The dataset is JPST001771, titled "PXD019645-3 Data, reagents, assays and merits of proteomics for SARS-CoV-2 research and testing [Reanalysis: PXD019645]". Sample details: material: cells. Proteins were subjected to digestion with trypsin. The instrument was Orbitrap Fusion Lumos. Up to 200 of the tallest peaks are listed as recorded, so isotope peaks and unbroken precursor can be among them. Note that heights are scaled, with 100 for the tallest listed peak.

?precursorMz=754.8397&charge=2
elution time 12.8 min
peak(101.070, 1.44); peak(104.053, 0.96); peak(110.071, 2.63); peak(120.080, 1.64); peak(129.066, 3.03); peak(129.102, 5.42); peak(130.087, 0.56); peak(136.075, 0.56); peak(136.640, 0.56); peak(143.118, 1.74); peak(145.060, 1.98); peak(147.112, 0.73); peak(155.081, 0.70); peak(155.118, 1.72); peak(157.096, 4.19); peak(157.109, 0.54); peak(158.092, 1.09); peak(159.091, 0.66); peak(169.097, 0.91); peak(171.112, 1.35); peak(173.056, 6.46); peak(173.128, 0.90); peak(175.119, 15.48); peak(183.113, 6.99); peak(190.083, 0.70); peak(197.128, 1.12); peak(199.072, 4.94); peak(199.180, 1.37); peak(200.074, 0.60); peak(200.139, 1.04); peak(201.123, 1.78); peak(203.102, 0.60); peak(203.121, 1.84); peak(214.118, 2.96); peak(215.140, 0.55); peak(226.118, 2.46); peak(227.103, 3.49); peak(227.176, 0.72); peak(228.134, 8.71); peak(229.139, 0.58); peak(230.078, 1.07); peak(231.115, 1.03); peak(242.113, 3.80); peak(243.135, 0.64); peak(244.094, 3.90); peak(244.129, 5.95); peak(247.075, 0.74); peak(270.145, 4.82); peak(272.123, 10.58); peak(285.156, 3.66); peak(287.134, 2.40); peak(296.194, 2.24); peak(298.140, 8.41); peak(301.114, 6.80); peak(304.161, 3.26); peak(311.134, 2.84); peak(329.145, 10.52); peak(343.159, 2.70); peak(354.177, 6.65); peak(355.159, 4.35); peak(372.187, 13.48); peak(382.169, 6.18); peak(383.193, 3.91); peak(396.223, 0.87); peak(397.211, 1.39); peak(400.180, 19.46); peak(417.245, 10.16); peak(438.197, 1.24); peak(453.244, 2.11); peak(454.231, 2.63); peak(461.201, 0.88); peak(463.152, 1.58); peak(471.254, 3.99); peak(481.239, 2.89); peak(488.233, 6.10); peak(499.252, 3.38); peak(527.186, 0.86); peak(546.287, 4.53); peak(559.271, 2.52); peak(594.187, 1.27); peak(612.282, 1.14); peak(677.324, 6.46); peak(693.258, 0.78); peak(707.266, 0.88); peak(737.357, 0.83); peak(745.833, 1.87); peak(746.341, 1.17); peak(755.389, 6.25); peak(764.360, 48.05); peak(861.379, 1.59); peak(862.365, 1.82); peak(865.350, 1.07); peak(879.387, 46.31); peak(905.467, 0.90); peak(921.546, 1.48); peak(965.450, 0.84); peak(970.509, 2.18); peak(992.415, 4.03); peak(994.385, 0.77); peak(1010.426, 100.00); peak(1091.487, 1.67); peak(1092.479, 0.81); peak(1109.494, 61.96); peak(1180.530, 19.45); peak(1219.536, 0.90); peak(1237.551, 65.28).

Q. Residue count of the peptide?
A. Peptide length = 14 residues.

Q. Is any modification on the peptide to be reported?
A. No, none to report.

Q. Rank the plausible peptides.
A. DGVGAVMDSMELER [very strong, 99%]

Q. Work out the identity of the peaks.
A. 101.070 -> int GA-CO; 104.053 -> imm. M; 129.066 -> int GA; 129.102 -> int GV-CO; 143.118 -> int AV-CO; 145.060 -> a(2); 157.096 -> int GV; 157.109 -> y(1)-H2O; 158.092 -> y(1)-NH3; 171.112 -> int AV; 173.056 -> b(2); 175.119 -> y(1); 203.121 -> int VM-CO; 214.118 -> int GVG; 215.140 -> int EL-CO; 228.134 -> int VGA; 229.139 -> int VGA iso1; 231.115 -> int VM; 243.135 -> int EL; 244.129 -> a(3); 247.075 -> int MD; 272.123 -> b(3); 285.156 -> int GVGA; 287.134 -> y(2)-NH3; 304.161 -> y(2); 311.134 -> b(4)-H2O; 329.145 -> b(4); 372.187 -> a(5); 382.169 -> b(5)-H2O; 400.180 -> b(5); 417.245 -> y(3); 463.152 -> int DSME; 471.254 -> a(6); 481.239 -> b(6)-H2O; 499.252 -> b(6); 546.287 -> y(4); 612.282 -> b(7)-H2O; 677.324 -> y(5); 745.833 -> precursor-H2O^2+; 764.360 -> y(6); 861.379 -> y(7)-H2O; 862.365 -> y(7)-NH3; 879.387 -> y(7); 992.415 -> y(8)-H2O; 1010.426 -> y(8); 1091.487 -> y(9)-H2O; 1109.494 -> y(9); 1180.530 -> y(10); 1219.536 -> y(11)-H2O; 1237.551 -> y(11)

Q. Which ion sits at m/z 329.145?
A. The peak at m/z 329.145 is the ion b(4), which here means the first 4 residues (DGVG), charge 1+.

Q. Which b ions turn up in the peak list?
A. b2, b3, b4, b5 and b6.

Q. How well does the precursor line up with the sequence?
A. The error is +0.1 ppm relative to the theoretical m/z of 754.8396.